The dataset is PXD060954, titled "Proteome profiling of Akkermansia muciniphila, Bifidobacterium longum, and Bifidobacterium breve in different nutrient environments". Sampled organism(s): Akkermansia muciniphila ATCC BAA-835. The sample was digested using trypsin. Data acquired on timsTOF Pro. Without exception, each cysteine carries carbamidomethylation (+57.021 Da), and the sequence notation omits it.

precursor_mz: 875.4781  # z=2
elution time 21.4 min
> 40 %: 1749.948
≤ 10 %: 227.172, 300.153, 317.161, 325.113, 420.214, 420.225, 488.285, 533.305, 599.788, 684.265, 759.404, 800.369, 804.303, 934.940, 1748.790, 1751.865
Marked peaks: 533.305 b5, 1749.948 p
Likeliest peptide: KGYIAPQAVIEELYR, probability 60%